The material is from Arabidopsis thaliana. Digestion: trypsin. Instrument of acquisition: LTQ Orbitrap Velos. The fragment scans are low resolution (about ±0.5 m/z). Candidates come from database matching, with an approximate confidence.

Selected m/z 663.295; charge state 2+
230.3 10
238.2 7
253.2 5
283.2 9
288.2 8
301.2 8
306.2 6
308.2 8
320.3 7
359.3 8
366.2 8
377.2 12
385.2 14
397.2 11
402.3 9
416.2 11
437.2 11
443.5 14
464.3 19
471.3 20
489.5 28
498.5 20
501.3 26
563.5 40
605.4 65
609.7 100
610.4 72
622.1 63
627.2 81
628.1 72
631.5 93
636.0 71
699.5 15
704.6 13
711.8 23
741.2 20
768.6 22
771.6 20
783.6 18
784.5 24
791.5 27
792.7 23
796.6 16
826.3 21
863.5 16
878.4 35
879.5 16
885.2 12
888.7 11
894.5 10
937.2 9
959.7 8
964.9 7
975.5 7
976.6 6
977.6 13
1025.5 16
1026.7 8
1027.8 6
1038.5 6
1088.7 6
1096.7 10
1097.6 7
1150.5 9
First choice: TGAAM(ox)SMPVSSDR
How sure: 85%
Other contenders: TGAAMSM(ox)PVSSDR (prob. 5%)
Modifications: oxidation on M5
Bonds covered: 7 of 12
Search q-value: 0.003
Observed mass: 1324.575 Da
Stretches of unproven order: T1-A3, M7-P8, S11-R13
Ion assignments, assuming the first:
563.5  y5
878.4  y8
791.5  y7
464.3  y4
879.5  y8 iso1
1025.5  y9
377.2  y3
1096.7  y10
230.3  b3
1150.5  y11-NH3
283.2  b4-H2O
1026.7  y9 iso1
359.3  y3-H2O
301.2  b4
1097.6  y10 iso1